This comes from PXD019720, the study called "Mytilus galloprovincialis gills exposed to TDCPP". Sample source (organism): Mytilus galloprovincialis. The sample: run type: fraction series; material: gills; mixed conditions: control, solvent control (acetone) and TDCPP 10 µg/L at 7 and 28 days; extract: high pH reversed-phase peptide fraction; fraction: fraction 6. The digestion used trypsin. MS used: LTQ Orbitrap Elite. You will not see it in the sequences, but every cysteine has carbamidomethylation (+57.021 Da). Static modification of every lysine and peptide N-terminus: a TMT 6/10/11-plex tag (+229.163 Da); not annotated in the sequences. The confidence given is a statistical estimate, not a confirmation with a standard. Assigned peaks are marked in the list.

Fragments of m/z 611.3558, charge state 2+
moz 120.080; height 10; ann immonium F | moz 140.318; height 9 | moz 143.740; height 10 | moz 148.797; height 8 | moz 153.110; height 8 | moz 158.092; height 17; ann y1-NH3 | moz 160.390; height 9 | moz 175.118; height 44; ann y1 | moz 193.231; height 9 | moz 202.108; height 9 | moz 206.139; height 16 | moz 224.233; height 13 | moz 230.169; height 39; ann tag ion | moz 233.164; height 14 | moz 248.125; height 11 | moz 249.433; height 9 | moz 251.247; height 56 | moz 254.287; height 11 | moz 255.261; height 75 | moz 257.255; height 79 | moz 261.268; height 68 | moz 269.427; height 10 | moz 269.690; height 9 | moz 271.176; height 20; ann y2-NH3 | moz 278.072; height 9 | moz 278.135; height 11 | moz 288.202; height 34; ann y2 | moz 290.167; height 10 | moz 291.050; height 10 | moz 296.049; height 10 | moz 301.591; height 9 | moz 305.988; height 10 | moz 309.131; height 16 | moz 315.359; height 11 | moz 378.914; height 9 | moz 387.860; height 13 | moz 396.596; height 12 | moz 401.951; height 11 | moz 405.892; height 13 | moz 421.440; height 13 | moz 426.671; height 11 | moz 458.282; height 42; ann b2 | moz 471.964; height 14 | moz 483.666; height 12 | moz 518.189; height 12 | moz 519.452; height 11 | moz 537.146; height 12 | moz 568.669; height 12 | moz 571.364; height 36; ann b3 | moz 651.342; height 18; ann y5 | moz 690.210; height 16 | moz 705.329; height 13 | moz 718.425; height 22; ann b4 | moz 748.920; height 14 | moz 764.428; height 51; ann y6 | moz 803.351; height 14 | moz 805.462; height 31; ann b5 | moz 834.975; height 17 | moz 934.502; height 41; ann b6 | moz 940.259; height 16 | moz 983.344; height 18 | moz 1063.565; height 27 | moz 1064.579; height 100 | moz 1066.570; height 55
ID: LDLFSELR
Reliability: confident
Mods: only the fixed ones | Mass error: +0.2 ppm | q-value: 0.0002 | Protein match: Neurexin (MGAL_10B038868, A0A8B6DK71) | Position in protein: 2012-2019 | Protein's organism: Mytilus galloprovincialis | Precursor neutral mass: 1220.697 Da | Residues whose order the peaks leave open: L1-D2